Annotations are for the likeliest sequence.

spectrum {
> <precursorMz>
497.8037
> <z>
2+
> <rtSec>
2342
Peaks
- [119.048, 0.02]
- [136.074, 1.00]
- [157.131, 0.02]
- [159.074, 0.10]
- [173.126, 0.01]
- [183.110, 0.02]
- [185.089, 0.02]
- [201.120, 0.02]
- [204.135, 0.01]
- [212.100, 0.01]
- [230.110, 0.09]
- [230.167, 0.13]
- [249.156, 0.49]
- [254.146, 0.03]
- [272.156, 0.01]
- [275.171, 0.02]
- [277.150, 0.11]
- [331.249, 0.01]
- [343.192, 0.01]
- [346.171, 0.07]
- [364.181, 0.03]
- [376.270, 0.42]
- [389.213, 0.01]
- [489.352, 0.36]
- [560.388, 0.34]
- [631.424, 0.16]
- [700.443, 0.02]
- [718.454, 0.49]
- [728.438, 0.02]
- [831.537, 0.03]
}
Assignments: 376.270 -> y_1 +K[TMT6plex]; 489.352 -> y_2 +L; 560.388 -> y_3 +A; 631.424 -> y_4 +A; 718.454 -> y_5 +S; 831.537 -> y_6 +L; 277.150 -> b_2 +YL; 364.181 -> b_3 +S; 700.443 -> y_5-H2O; 346.171 -> b_3-H2O; 249.156 -> a_2; 159.074 -> SA internal; 173.126 -> LS-CO internal; 183.110 -> LS-H2O internal; 201.120 -> LS internal; 212.100 -> SAA-H2O internal; 230.110 -> SAA internal; 254.146 -> LSA-H2O internal; 272.156 -> LSA internal; 343.192 -> LSAA internal; 136.074 -> Y immonium; 230.167 -> whole tag
Interpretation: YLSAALK[TMT6plex]
Match probability: 99%
PTMs: a TMT 6/10/11-plex tag on K7
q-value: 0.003
From protein: BAR/IMD domain-containing adapter protein 2 (Baiap2, Q8BKX1)
Residues: 115-121
Residues the ladder does not order: none

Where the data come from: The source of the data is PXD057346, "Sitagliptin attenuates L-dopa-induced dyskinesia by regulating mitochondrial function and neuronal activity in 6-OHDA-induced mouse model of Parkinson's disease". The sample was taken from Mus musculus. Sample details: run type: fraction series; material: striatum; mixed conditions: vehicle + L-dopa and sitagliptin + L-dopa; fraction: fraction 01. Enzymatic digestion was performed using trypsin. Run on Orbitrap Exploris 240, fragmented with HCD.